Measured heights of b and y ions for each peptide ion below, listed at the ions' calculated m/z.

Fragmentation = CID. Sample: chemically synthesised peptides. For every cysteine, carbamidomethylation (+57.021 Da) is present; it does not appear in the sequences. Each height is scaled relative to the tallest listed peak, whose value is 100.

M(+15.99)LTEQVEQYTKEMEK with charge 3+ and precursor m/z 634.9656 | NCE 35
[204.102, 1] y3++
[261.127, 8] b2+
[276.155, 2] y2+
[332.670, 1] y5++
[362.174, 2] b3+
[383.194, 1] y6++
[407.196, 3] y3+
[491.217, 1] b4+
[528.755, 5] y8++
[536.238, 3] y4+
[593.276, 12] y9++
[619.276, 5] b5+
[642.811, 7] y10++
[664.333, 1] y5+
[684.329, 1] b11++
[706.840, 5] y11++
[718.344, 1] b6+
[748.851, 2] b12++
[765.381, 2] y6+
[771.361, 22] y12++
[814.371, 5] b13++
[821.885, 100] y13++
[847.387, 1] b7+
[878.427, 12] y14++
[878.892, 12] b14++
[928.444, 3] y7+
[975.445, 1] b8+
[1056.503, 1] y8+
[1138.509, 1] b9+
[1185.546, 1] y9+
[1239.556, 1] b10+
[1284.614, 1] y10+
[1367.651, 1] b11+
[1496.694, 1] b12+

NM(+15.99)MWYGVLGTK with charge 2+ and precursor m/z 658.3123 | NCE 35
[248.160, 2] y2+
[259.171, 1] y5++
[262.086, 45] b2+
[305.182, 17] y3+
[369.213, 2] y7++
[393.126, 28] b3+
[418.266, 30] y4+
[462.253, 1] y8++
[517.334, 7] y5+
[574.356, 61] y6+
[579.205, 27] b4+
[601.291, 21] y10++
[737.419, 79] y7+
[742.269, 19] b5+
[799.290, 3] b6+
[898.359, 11] b7+
[923.499, 74] y8+
[1011.443, 11] b8+
[1054.539, 100] y9+
[1068.464, 2] b9+
[1169.512, 5] b10+
[1201.574, 1] y10+

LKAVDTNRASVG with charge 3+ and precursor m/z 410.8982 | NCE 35
[157.115, 1] b3++
[175.108, 4] y2+
[242.186, 1] b2+
[245.143, 1] y5++
[262.140, 1] y3+
[264.163, 1] b5++
[302.164, 1] y6++
[313.223, 1] b3+
[314.687, 1] b6++
[333.177, 2] y4+
[352.688, 5] y7++
[371.708, 2] b7++
[410.201, 1] y8++
[412.292, 1] b4+
[449.759, 6] b8++
[485.277, 7] b9++
[489.278, 2] y5+
[495.254, 1] y10++
[527.319, 1] b5+
[528.793, 48] b10++
[559.302, 4] y11++
[578.328, 100] b11++
[603.321, 1] y6+
[628.366, 1] b6+
[704.369, 1] y7+
[742.409, 1] b7+
[819.396, 1] y8+
[1056.580, 1] b10+

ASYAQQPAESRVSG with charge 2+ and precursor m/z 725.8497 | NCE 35
[262.140, 1] y3+
[322.140, 4] b3+
[353.180, 1] y7++
[393.177, 7] b4+
[418.241, 5] y4+
[465.736, 1] y9++
[505.273, 19] y5+
[521.235, 11] b5+
[529.765, 2] y10++
[565.283, 5] y11++
[595.283, 9] b11++
[634.315, 7] y6+
[644.818, 37] b12++
[646.815, 16] y12++
[649.294, 32] b6+
[688.334, 13] b13++
[690.331, 2] y13++
[705.353, 2] y7+
[746.347, 1] b7+
[802.405, 100] y8+
[817.384, 3] b8+
[930.464, 24] y9+
[946.427, 10] b9+
[1033.458, 3] b10+
[1058.522, 11] y10+
[1129.560, 5] y11+
[1189.560, 4] b11+
[1288.628, 1] b12+
[1292.623, 1] y12+

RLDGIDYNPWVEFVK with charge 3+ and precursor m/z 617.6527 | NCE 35
[193.113, 1] b3++
[246.181, 1] y2+
[270.192, 1] b2+
[278.166, 9] b5++
[311.184, 1] y5++
[385.219, 1] b3+
[393.250, 14] y3+
[404.224, 1] y6++
[417.211, 11] b7++
[442.241, 3] b4+
[452.750, 100] y7++
[474.233, 22] b8++
[509.771, 14] y8++
[522.292, 18] y4+
[522.759, 18] b9++
[555.325, 16] b5+
[591.303, 6] y9++
[621.361, 5] y5+
[648.817, 1] y10++
[665.333, 7] b11++
[670.352, 31] b6+
[705.359, 1] y11++
[729.854, 7] b12++
[733.869, 3] y12++
[791.383, 1] y13++
[803.388, 2] b13++
[807.440, 14] y6+
[833.415, 16] b7+
[852.923, 11] b14++
[904.493, 67] y7+
[947.458, 32] b8+
[1018.536, 5] y8+
[1044.511, 1] b9+
[1181.599, 1] y9+

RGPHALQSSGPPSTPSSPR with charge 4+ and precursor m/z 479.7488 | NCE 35
[136.589, 1] y2++
[156.095, 1] b3++
[175.119, 1] y1+
[180.106, 1] y3++
[214.130, 1] b2+
[223.622, 1] y4++
[224.624, 1] b4++
[254.145, 1] b7+++
[260.143, 3] b5++
[272.148, 91] y5++
[272.172, 91] y2+
[283.156, 1] b8+++
[311.183, 1] b3+
[312.167, 2] b9+++
[316.685, 7] b6++
[322.672, 7] y6++
[331.174, 1] b10+++
[359.204, 6] y3+
[363.525, 6] b11+++
[366.188, 1] y7++
[380.714, 8] b7++
[395.876, 15] b12+++
[414.714, 2] y8++
[424.230, 1] b8++
[424.886, 9] b13+++
[446.236, 15] y4+
[448.242, 6] b4+
[458.569, 18] b14+++
[463.241, 6] y9++
[490.920, 12] b15+++
[491.751, 2] y10++
[496.257, 18] b10++
[519.279, 1] b5+
[519.930, 3] b16+++
[535.267, 1] y11++
[535.938, 1] y16+++
[543.289, 100] y5+
[568.288, 2] y17+++
[581.292, 1] b18+++
[587.296, 3] y18+++
[593.310, 1] b12++
[632.363, 1] b6+
[636.826, 13] b13++
[644.336, 3] y6+
[687.350, 85] b14++
[699.355, 1] y14++
[731.368, 2] y7+
[760.421, 1] b7+
[779.392, 1] b16++
[803.403, 1] y16++
[828.421, 3] y8+
[847.453, 1] b8+
[871.434, 1] b18++
[925.474, 1] y9+
[934.485, 1] b9+
[991.507, 1] b10+

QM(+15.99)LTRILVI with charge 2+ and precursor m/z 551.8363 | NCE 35
[231.170, 19] y2+
[276.101, 2] b2+
[307.223, 2] y5++
[323.671, 1] b5++
[344.254, 2] y3+
[357.747, 6] y6++
[380.213, 4] b6++
[389.185, 1] b3+
[414.289, 3] y7++
[436.755, 31] b7++
[457.338, 2] y4+
[486.289, 100] b8++
[487.807, 2] y8++
[490.233, 1] b4+
[613.440, 5] y5+
[646.334, 2] b5+
[714.487, 5] y6+
[759.418, 3] b6+
[827.571, 8] y7+
[872.502, 18] b7+
[971.571, 3] b8+
[974.607, 1] y8+

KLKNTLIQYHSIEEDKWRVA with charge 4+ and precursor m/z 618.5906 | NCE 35
[189.123, 1] y2+
[220.471, 1] y5+++
[233.490, 1] b6+++
[242.186, 10] b2+
[258.813, 3] y6+++
[266.156, 3] y4++
[271.185, 1] b7+++
[293.190, 3] b5++
[313.871, 2] b8+++
[330.203, 27] y5++
[345.224, 10] y3+
[349.732, 12] b6++
[368.225, 2] b9+++
[370.281, 9] b3+
[382.536, 4] y9+++
[387.716, 58] y6++
[406.274, 9] b7++
[411.547, 2] y10+++
[452.238, 20] y7++
[457.233, 20] y11+++
[470.303, 8] b8++
[480.617, 5] b12+++
[484.324, 7] b4+
[511.588, 11] y12+++
[516.759, 18] y8++
[531.304, 84] y4+
[551.835, 32] b9++
[554.274, 20] y13+++
[566.646, 6] b14+++
[585.372, 13] b5+
[591.969, 33] y14+++
[604.988, 21] b15+++
[659.399, 35] y5+
[663.346, 17] y16+++
[663.880, 17] b11++
[685.347, 70] y11++
[698.456, 24] b6+
[701.360, 23] y17+++
[720.422, 10] b12++
[744.059, 77] y18+++
[761.746, 16] b18+++
[766.878, 100] y12++
[774.426, 14] y6+
[781.753, 94] y19+++
[784.943, 34] b13++
[794.769, 14] b19+++
[811.540, 22] b7+
[830.908, 73] y13++
[849.465, 89] b14++
[887.450, 73] y14++
[903.468, 9] y7+
[906.978, 43] b15++
[939.599, 8] b8+
[943.992, 6] y15++
[971.026, 4] b16++
[994.515, 9] y16++
[1032.511, 6] y8+
[1051.537, 31] y17++
[1102.662, 5] b9+
[1115.584, 3] y18++
[1145.595, 5] y9+
[1172.126, 1] y19++
[1232.627, 5] y10+
[1239.721, 1] b10+
[1369.686, 1] y11+
[1532.749, 1] y12+

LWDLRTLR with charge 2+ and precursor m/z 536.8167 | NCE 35
[175.119, 7] y1+
[273.180, 2] y4++
[288.203, 2] y2+
[300.171, 5] b2+
[329.722, 100] y5++
[342.695, 1] b5++
[387.235, 10] y6++
[389.251, 8] y3+
[393.219, 1] b6++
[415.198, 4] b3+
[449.761, 1] b7++
[480.275, 7] y7++
[528.282, 18] b4+
[545.352, 1] y4+
[658.436, 2] y5+
[684.383, 3] b5+
[773.463, 4] y6+
[785.430, 2] b6+
[898.515, 11] b7+
[959.542, 1] y7+

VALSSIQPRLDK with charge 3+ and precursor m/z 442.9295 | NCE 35
[131.574, 1] y2++
[147.113, 1] y1+
[171.113, 27] b2+
[188.116, 1] y3++
[262.140, 1] y2+
[266.166, 1] y4++
[284.197, 8] b3+
[371.229, 3] b4+
[375.224, 1] y3+
[378.722, 2] y6++
[435.264, 8] y7++
[458.261, 1] b5+
[476.782, 1] b9++
[522.296, 100] y9++
[531.325, 1] y4+
[533.324, 1] b10++
[578.838, 3] y10++
[590.838, 1] b11++
[614.356, 41] y11++
[628.378, 2] y5+
[699.404, 1] b7+
[756.436, 1] y6+
[796.456, 1] b8+
[869.520, 1] y7+
[956.552, 1] y8+
[1043.584, 1] y9+

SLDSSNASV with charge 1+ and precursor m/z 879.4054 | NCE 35
[276.155, 1] y3+
[316.150, 3] b3+
[390.198, 3] y4+
[403.182, 2] b4+
[477.230, 4] y5+
[490.214, 3] b5+
[564.262, 16] y6+
[604.257, 21] b6+
[675.294, 100] b7+
[679.289, 37] y7+
[762.326, 67] b8+
[792.373, 1] y8+

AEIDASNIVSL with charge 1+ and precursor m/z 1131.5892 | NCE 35
[429.198, 2] b4+
[431.286, 1] y4+
[500.235, 3] b5+
[545.329, 2] y5+
[587.267, 3] b6+
[632.361, 3] y6+
[701.310, 15] b7+
[703.398, 3] y7+
[814.394, 85] b8+
[818.425, 3] y8+
[913.463, 100] b9+
[931.509, 4] y9+
[1000.495, 49] b10+
[1060.552, 1] y10+

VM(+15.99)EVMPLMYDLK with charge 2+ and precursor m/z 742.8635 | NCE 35
[247.111, 10] b2+
[260.197, 3] y2+
[375.224, 5] y3+
[376.154, 20] b3+
[440.236, 1] y7++
[475.222, 27] b4+
[538.287, 16] y4+
[555.290, 1] y9++
[606.263, 34] b5+
[619.812, 1] y10++
[669.328, 9] y5+
[693.329, 21] y11++
[703.315, 2] b6+
[782.412, 2] y6+
[816.399, 8] b7+
[879.464, 100] y7+
[947.440, 14] b8+
[1010.505, 72] y8+
[1109.573, 24] y9+
[1110.503, 14] b9+
[1225.530, 6] b10+
[1238.616, 67] y10+
[1338.614, 3] b11+
[1385.651, 1] y11+